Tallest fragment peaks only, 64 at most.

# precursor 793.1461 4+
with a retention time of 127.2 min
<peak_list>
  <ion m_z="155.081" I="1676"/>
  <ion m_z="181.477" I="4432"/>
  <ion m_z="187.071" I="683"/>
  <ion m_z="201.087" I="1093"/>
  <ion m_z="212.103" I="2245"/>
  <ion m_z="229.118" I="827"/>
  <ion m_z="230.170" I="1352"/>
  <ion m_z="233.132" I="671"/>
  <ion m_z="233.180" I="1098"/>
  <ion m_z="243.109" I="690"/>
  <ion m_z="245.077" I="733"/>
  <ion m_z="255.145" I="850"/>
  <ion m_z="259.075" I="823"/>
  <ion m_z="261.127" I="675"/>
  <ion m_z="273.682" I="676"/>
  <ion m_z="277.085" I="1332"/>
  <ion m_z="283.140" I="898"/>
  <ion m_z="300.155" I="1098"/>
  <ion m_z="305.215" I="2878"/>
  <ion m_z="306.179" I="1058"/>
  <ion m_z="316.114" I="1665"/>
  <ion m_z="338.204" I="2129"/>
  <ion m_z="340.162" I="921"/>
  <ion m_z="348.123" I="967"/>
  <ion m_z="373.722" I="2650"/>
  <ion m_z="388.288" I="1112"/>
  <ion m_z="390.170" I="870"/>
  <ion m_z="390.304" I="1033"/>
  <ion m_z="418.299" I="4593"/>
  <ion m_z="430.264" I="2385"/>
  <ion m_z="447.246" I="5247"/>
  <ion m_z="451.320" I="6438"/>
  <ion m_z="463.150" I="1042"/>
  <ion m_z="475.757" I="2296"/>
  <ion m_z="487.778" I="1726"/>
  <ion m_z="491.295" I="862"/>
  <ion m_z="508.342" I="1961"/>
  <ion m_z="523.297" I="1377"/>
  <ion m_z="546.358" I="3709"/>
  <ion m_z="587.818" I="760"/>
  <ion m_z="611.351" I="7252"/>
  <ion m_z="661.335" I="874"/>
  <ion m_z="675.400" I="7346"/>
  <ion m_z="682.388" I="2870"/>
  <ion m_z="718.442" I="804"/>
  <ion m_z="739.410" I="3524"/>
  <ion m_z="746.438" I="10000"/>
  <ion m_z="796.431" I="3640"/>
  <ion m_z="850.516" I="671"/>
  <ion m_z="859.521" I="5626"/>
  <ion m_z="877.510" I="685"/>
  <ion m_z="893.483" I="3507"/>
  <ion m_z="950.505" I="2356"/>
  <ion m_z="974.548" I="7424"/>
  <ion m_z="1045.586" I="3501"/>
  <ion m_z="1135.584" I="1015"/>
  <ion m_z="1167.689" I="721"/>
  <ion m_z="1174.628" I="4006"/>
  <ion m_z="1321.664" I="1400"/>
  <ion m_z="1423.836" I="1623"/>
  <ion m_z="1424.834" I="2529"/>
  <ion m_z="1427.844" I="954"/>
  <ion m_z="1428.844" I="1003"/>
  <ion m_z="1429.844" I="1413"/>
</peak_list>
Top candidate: (tmtpro)-LQEALDAEM(ox)LEDEAGVGGAGPGGAC(cam)K(tmtpro) (confidence 99%)
Chemical formula: C120[13C]14H219N31[15N]4O48S2
Calculated mass: 3168.5564 Da
Share of listed intensity explained: 76%
Cleavages seen: 17 of 25
Precursor neutral mass: 3168.555 Da
Ion assignments: 746.44 is b4 | 974.55 is b6 | 675.40 is b3 | 611.35 is y2 | 451.32 is y1 | 859.52 is b5 | 447.25 is y6^2 | 418.30 is b1 | 1174.63 is b8 | 546.36 is b2 | 796.43 is y5 | 739.41 is y4 | 893.48 is y6 | 1045.59 is b7 | 305.22 is whole tag | 682.39 is y3 | 950.51 is y7 | 475.76 is y7^2 | 212.10 is internal GPG | 155.08 is internal GP | 316.11 is internal DAE | 1321.66 is b9 | 277.09 is internal EM(ox) | 300.16 is internal ALD | 201.09 is internal EA | 306.18 is y2^2 | 463.15 is internal DAEM(ox) | 390.30 is a1 | 1135.58 is y10 | 348.12 is internal AEM(ox) | 283.14 is internal GAGP | 390.17 is internal EM(ox)L | 229.12 is internal LD | 259.08 is internal EM(ox)-H2O | 718.44 is a4 | 245.08 is internal ED | 243.11 is internal GGAG | 187.07 is internal DA | 261.13 is internal M(ox)L | 233.13 is internal M(ox)L-CO

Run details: The study's record names Homo sapiens and Mus musculus. The sample: run type: fraction series; material: hippocampus; tmt channels: wild type and Crbn knockout mice (4 each); fraction: 14. Peptides were generated by digestion with trypsin. Fragmentation: HCD; instrument: Orbitrap Eclipse.